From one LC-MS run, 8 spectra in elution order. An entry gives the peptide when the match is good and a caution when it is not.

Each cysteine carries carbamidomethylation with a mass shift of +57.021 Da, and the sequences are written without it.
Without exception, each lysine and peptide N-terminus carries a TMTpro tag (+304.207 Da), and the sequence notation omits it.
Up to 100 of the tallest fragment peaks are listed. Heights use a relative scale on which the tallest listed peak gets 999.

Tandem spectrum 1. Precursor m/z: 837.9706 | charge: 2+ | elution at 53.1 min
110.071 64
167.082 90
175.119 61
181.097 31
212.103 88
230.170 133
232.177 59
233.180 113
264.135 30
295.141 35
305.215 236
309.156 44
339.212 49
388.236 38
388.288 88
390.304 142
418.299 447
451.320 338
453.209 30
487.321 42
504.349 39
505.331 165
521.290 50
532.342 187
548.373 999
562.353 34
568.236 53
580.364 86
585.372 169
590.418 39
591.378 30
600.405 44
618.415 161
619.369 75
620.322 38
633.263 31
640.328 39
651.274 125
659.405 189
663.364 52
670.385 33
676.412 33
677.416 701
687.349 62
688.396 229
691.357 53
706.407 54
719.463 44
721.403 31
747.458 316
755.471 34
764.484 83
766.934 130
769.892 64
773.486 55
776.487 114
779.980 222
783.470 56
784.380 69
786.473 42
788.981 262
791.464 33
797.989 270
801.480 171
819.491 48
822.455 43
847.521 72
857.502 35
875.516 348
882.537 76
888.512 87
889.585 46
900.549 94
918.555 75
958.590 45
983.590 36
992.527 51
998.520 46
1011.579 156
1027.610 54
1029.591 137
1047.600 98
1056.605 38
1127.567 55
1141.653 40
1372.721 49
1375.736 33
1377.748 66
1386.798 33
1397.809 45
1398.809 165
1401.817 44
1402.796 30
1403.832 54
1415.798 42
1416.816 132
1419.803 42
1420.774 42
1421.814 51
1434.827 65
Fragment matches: {"y1 +K": 451.32, "y2 +P": 548.37, "y3 +E": 677.42, "y4 +V": 776.49, "b1 +L": 418.30, "b2 +N": 532.34, "b3 +S": 619.37, "b6 +S(+79.97)IV": 998.52, "b7 +E": 1127.57, "y3-H2O": 659.41, "y6-H3PO4": 958.59, "y8-H2O 2+": 620.32, "b4-H3PO4": 688.40, "b5-H3PO4": 801.48, "b6-H3PO4": 900.55, "b7-H3PO4": 1029.59, "a1": 390.30, "a2": 504.35, "a3": 591.38, "precursor-H3PO4 2+": 788.98, "cleaved tag": 305.22}
Interpretation: LNSS(+79.97)IVEPK
P(correct): 98%

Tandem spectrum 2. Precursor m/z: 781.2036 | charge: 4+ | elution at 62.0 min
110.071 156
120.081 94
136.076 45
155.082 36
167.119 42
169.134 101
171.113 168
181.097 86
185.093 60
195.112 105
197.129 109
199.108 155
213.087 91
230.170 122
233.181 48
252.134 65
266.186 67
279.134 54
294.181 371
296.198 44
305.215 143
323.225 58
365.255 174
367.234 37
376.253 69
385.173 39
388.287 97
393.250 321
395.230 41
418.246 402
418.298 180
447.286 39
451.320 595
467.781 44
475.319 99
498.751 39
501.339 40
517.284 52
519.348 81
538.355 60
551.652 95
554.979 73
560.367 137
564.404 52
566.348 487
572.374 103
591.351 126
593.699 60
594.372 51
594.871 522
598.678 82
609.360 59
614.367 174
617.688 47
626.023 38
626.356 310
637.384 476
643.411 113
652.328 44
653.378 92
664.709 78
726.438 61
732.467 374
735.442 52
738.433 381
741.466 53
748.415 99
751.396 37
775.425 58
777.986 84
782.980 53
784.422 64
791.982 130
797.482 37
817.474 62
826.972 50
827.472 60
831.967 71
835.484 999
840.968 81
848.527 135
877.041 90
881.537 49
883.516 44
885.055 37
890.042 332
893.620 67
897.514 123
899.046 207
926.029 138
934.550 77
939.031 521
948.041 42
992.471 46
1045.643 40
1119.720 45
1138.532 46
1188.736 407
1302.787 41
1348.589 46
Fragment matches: {"y1 +K": 451.32, "y2 +D": 566.35, "y3 +A": 637.38, "y4 +T": 738.43, "y5 +P": 835.48, "y5 2+": 418.25, "y6 +V": 934.55, "y6 2+": 467.78, "y9 2+ +PPV": 614.37, "b2 +KR": 893.62, "b4 +PE": 1119.72, "b4 2+": 560.37, "b8 2+": 784.42, "b9 2+ +I": 840.97, "b10 2+ +L": 897.51, "b10 3+": 598.68, "b11 2+ +T": 948.04, "b12 3+ +P": 664.71, "y5-H2O": 817.47, "b5-H3PO4": 1188.74, "b5-H3PO4 2+": 594.87, "b8-H3PO4 2+": 735.44, "b8-H2O 2+": 775.43, "b9-H3PO4 2+": 791.98, "b9-H2O 2+": 831.97, "b10-H3PO4 2+": 848.53, "b11-H3PO4 2+": 899.05, "b11-H2O 2+": 939.03, "b14-H3PO4 2+": 1045.64, "internal PP-CO": 167.12, "internal PV-CO": 169.13, "internal TP-CO": 171.11, "internal TP-H2O": 181.10, "internal PS": 185.09, "internal PP": 195.11, "internal PV": 197.13, "internal TP": 199.11, "internal PPV": 294.18, "internal PVV": 296.20, "internal PTAD": 385.17, "internal PPVV": 393.25, "internal PPSI": 395.23, "internal PPVVPT": 591.35, "internal PPSILT": 609.36, "cleaved tag": 305.22}
Interpretation: KRPES(+79.97)PPSILTPPVVPTADK
P(correct): 99%

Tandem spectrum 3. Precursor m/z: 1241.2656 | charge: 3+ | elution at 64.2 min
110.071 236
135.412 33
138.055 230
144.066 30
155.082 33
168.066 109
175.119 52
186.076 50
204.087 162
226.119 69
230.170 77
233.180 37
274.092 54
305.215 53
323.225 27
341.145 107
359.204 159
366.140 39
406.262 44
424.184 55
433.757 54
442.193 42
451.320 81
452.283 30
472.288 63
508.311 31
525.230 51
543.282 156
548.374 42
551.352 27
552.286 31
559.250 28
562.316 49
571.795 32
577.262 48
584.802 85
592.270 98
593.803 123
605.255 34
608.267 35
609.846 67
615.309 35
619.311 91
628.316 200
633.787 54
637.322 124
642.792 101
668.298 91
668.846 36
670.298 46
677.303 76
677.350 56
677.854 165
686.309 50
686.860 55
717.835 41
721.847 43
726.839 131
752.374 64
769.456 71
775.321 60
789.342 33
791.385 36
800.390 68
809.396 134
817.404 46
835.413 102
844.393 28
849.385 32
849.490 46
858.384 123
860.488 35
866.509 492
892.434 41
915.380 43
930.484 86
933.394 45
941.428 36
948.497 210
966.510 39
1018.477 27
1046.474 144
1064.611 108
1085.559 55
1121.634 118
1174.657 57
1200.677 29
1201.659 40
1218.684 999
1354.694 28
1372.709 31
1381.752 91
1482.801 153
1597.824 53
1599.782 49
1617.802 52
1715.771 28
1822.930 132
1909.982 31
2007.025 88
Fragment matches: {"y1 +R": 175.12, "y3 +PS": 359.20, "y4 +L": 472.29, "y7 +PSI": 769.46, "y8 +P": 866.51, "y8 2+": 433.76, "y10 +PT": 1064.61, "y11 +G": 1121.63, "y12 +P": 1218.68, "y12 2+": 609.85, "y13 +Y": 1381.75, "y14 +T": 1482.80, "y15 +D": 1597.82, "y17 +PQ": 1822.93, "y18 +S": 1909.98, "y19 +P": 2007.03, "b1 +T": 406.26, "b4 +SS(+79.97)D": 775.32, "b6 +SA": 933.39, "b7 +L": 1046.47, "b8 2+ +H": 592.27, "b9 2+ +T": 642.79, "b10 2+ +S": 686.31, "b13 +VMN": 1715.77, "b13 2+": 858.38, "y8-NH3": 849.49, "y12-H2O": 1200.68, "y12-NH3": 1201.66, "b3-H3PO4": 562.32, "b4-H3PO4": 677.35, "b6-H3PO4": 835.41, "b6-H2O": 915.38, "b7-H3PO4": 948.50, "b8-H3PO4": 1085.56, "b8-H3PO4 2+": 543.28, "b9-H3PO4 2+": 593.80, "b9-H2O 2+": 633.79, "b10-H3PO4 2+": 637.32, "b10-H2O 2+": 677.30, "b11-H3PO4": 1372.71, "b11-H3PO4 2+": 686.86, "b11-H2O 2+": 726.84, "b12-H3PO4 2+": 752.37, "b13-H3PO4": 1617.80, "b13-H3PO4 2+": 809.40, "b13-H2O 2+": 849.39, "b15-H2O 2+": 941.43, "a7": 1018.48, "internal PG": 155.08, "internal PQ": 226.12, "internal PQD": 341.15, "internal PQDT": 442.19, "internal PPSIL": 508.31, "internal PSPQD": 525.23, "internal PQDTY": 605.26, "immonium H": 110.07, "cleaved tag": 305.22}
Interpretation: TSS(+79.97)DSALHTSVMNPSPQDTYPGPTPPSILPSR
P(correct): 55%
Alternative assignments: TS(+79.97)SDSALHTSVMNPSPQDTYPGPTPPSILPSR (40%)

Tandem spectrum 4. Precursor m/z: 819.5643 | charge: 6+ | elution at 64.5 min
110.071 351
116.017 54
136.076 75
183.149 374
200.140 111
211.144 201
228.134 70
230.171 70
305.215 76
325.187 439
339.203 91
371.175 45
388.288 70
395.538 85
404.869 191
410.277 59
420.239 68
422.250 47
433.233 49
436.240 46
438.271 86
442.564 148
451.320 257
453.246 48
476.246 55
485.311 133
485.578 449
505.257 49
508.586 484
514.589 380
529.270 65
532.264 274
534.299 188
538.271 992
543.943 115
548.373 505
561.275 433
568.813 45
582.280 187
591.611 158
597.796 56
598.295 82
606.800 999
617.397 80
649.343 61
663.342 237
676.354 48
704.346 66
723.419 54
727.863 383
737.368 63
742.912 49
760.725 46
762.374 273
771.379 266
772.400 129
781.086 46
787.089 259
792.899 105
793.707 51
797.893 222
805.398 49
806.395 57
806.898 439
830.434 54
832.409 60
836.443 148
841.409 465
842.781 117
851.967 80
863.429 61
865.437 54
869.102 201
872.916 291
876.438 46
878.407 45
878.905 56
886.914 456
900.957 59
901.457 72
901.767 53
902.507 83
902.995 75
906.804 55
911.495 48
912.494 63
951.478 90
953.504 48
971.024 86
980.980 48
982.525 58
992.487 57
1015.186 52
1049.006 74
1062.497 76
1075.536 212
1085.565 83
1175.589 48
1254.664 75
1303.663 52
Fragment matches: {"y1 +K": 451.32, "y2 +P": 548.37, "y4 2+ +RS(+79.97)": 436.24, "y6 2+ +PV": 534.30, "y11 2+": 878.91, "y20 3+": 901.77, "b1 +D": 420.24, "b7": 1075.54, "b7 2+": 538.27, "b8 2+ +H": 606.80, "b8 3+": 404.87, "b9 2+ +L": 663.34, "b9 3+": 442.56, "b10 2+ +E": 727.86, "b10 3+": 485.58, "b11 2+ +S": 771.38, "b11 3+": 514.59, "b12 2+ +A": 806.90, "b13 2+ +C": 886.91, "b13 3+": 591.61, "b16 2+ +PLN": 1049.01, "b17 3+ +L": 737.37, "y3-H3PO4": 617.40, "y6-H3PO4 2+": 485.31, "y7-H3PO4 2+": 568.81, "y10-H3PO4 2+": 772.40, "y12-H3PO4 2+": 865.44, "y13-H3PO4 2+": 900.96, "y14-H3PO4 2+": 951.48, "b7-H2O 2+": 529.27, "b8-H2O 2+": 597.80, "b11-H2O 2+": 762.37, "b12-H2O 2+": 797.89, "b13-NH3 2+": 878.41, "internal PL-CO": 183.15, "internal LN-CO": 200.14, "internal PL": 211.14, "internal LN": 228.13, "internal PLN": 325.19, "internal PLQ": 339.20, "internal CPL": 371.18, "internal PLNL": 438.27, "internal PLQN": 453.25, "internal PLQNNH": 704.35, "immonium H": 110.07, "immonium Y": 136.08, "cleaved tag": 305.22, "y13-H3PO4 2+ isotope": 901.46}
Interpretation: DREGPTDHLESACPLNLPLQNNHTAADMYLS(+79.97)PVRS(+79.97)PK
P(correct): 95%

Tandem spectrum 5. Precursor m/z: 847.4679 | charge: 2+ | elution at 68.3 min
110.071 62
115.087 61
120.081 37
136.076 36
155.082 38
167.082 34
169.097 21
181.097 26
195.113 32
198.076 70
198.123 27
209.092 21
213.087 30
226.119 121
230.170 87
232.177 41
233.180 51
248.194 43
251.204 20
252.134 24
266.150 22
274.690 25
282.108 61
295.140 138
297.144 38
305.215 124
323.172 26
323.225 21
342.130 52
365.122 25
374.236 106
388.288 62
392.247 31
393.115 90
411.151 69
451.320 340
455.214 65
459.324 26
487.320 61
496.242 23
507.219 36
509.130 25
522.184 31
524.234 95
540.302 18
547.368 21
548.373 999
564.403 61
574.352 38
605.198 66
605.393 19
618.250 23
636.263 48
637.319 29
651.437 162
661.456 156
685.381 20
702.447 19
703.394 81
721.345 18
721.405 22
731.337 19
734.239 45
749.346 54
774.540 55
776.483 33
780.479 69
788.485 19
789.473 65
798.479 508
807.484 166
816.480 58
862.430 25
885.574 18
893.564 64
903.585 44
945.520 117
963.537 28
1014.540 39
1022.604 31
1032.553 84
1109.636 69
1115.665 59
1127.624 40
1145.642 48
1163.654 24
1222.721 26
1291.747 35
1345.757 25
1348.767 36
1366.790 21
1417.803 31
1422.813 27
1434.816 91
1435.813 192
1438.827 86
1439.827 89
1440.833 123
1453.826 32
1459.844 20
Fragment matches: {"y1 +K": 451.32, "y2 +L": 564.40, "y3 +S": 651.44, "y4 +E": 780.48, "y5 +L": 893.56, "y6 +E": 1022.60, "y7 +S": 1109.64, "y8 +L": 1222.72, "b2-H3PO4": 487.32, "b3-H3PO4": 574.35, "b4-H3PO4": 703.39, "b5-H3PO4": 816.48, "b6-H3PO4": 945.52, "b7-H3PO4": 1032.55, "b8-H3PO4": 1145.64, "precursor-H3PO4 2+": 798.48, "cleaved tag": 305.22}
Interpretation: S(+79.97)LSELESLK
P(correct): 98%

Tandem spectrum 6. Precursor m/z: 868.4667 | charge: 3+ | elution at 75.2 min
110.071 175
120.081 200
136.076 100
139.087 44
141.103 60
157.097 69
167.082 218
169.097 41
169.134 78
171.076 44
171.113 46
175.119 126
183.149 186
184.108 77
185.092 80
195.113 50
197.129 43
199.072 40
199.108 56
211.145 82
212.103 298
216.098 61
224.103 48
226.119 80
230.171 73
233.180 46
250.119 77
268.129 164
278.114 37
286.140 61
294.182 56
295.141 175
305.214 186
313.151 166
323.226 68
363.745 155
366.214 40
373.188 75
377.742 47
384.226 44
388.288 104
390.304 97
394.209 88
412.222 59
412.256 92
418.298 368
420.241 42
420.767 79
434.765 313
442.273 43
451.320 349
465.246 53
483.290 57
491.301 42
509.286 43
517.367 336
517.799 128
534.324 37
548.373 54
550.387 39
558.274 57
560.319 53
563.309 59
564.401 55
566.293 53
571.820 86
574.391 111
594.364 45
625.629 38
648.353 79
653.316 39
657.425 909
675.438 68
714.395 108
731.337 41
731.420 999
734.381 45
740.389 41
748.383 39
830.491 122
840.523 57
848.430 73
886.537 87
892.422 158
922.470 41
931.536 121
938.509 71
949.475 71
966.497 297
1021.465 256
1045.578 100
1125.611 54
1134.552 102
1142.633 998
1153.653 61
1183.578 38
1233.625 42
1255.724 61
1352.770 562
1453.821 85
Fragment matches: {"y1 +R": 175.12, "y6": 731.42, "y6 2+": 366.21, "y7 +V": 830.49, "y8 +T": 931.54, "y9 +N": 1045.58, "y10 +P": 1142.63, "y10 2+": 571.82, "y11 +L": 1255.72, "y12 +P": 1352.77, "y13 +T": 1453.82, "b1 +L": 418.30, "b2 +V": 517.37, "b3 +G": 574.39, "b6 +T(+79.97)PN": 966.50, "y6-NH3": 714.40, "y10-NH3": 1125.61, "y10-NH3 2+": 563.31, "b4-H3PO4": 657.43, "b6-NH3": 949.48, "b9-H3PO4": 1153.65, "b9-H2O": 1233.63, "a1": 390.30, "a6": 938.51, "internal VG": 157.10, "internal PS-H2O": 167.08, "internal VP-CO": 169.13, "internal TP-CO": 171.11, "internal PL-CO": 183.15, "internal PN-CO": 184.11, "internal PS": 185.09, "internal VP": 197.13, "internal TP": 199.11, "internal PL": 211.15, "internal PN": 212.10, "internal NT": 216.10, "internal PQ": 226.12, "internal PST-H2O": 268.13, "internal PST": 286.14, "internal PNT-H2O": 295.14, "internal PNT": 313.15, "internal PQF": 373.19, "internal PNTV": 412.22, "immonium F": 120.08, "cleaved tag": 305.21}
Interpretation: LVGT(+79.97)PNPSTPLPNTVPQFIAR
P(correct): 99%

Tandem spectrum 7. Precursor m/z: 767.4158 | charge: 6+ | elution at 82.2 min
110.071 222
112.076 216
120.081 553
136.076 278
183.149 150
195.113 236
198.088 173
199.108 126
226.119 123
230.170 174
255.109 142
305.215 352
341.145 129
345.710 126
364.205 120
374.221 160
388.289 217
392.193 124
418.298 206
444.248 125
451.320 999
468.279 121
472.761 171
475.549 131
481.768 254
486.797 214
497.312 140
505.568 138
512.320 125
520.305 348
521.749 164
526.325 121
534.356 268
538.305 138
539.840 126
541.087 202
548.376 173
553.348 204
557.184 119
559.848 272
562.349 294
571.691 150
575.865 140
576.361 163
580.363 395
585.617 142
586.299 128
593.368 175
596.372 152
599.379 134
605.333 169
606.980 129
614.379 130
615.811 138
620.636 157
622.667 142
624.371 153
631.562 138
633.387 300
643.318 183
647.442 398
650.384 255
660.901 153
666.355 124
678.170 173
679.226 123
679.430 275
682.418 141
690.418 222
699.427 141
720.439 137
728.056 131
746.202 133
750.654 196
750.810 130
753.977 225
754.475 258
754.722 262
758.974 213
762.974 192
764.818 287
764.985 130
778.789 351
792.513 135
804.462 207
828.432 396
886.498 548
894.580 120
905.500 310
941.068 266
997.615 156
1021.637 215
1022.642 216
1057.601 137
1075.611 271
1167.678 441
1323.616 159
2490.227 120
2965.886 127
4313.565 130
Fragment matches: {"y1 +K": 451.32, "y2 +E": 580.36, "y3 +V": 679.43, "y4 +L": 792.51, "y13 2+": 941.07, "y14 2+ +I": 997.62, "y18 2+": 1167.68, "y18 3+": 778.79, "y21 3+ +PPE": 886.50, "b3 +GGT": 520.31, "b4 +L": 633.39, "b5 +G": 690.42, "b7 +GG": 804.46, "b8 +T": 905.50, "b10 +LG": 1075.61, "y2-H2O": 562.35, "b10-H2O": 1057.60, "internal PGA": 226.12, "internal EPGG": 341.15, "immonium H": 110.07, "immonium F": 120.08, "cleaved tag": 305.22}
Interpretation: GGTLGGGTLGPPS(+79.97)PPGAPSPPEPGGEIELVFRPHPLLVEK
P(correct): 45%
Alternative assignments: GGTLGGGTLGPPSPPGAPS(+79.97)PPEPGGEIELVFRPHPLLVEK (45%)

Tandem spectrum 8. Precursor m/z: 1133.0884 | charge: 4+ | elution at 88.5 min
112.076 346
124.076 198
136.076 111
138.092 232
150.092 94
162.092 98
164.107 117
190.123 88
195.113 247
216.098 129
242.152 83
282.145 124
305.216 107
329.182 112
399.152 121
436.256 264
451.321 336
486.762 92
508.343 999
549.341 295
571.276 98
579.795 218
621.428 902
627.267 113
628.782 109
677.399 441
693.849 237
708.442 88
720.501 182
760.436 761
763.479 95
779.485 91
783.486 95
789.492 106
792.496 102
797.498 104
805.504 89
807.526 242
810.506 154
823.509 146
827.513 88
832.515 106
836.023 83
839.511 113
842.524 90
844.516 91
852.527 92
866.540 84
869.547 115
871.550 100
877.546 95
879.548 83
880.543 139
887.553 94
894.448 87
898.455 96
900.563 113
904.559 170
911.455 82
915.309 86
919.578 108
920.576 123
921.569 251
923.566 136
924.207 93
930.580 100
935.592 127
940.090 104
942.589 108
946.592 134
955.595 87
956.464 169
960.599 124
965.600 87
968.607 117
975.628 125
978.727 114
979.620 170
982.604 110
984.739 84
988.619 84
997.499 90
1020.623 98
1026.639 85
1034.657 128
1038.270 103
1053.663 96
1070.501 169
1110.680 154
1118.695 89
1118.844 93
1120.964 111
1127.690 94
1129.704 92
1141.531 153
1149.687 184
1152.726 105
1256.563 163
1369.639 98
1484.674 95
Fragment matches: {"y1 +K": 451.32, "y2 +G": 508.34, "y3 +L": 621.43, "y4 +V": 720.50, "y5 +S": 807.53, "y6 +N": 921.57, "y7 +L": 1034.66, "y8 +D": 1149.69, "b1 +M": 436.26, "b2 +I": 549.34, "b3 +Q": 677.40, "b6 +T(+79.97)PD": 1070.50, "b7 +A": 1141.53, "b8 +D": 1256.56, "b9 +L": 1369.64, "b10 +D": 1484.67, "b4-H3PO4": 760.44, "internal TNI": 329.18, "internal PDAD": 399.15, "internal PDADLD": 627.27, "cleaved tag": 305.22}
Interpretation: MIQT(+79.97)PDADLDVTNIIQADEPTTLTTNALDLNSVLGK
P(correct): 90%

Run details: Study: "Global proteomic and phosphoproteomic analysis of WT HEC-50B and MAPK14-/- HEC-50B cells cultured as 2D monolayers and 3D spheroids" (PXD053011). The analysed material came from Homo sapiens. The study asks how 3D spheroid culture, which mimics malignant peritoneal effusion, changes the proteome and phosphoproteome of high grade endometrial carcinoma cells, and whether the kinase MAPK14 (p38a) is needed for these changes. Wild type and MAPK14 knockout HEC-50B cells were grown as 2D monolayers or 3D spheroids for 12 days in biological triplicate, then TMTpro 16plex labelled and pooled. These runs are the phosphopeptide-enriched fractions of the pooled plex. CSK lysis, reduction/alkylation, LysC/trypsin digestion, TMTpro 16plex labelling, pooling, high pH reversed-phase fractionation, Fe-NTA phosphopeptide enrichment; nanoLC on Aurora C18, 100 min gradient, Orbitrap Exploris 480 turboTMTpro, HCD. Sample details: strain: HEC-50B; material: cells; time: 12 days culture; extract: phosphopeptides (Fe-NTA enrichment); mixed conditions: wild type and MAPK14 knockout, 2D monolayer and 3D spheroid; fraction: 4. The protease used was trypsin. Recorded with HCD fragmentation (instrument: Orbitrap Exploris 480).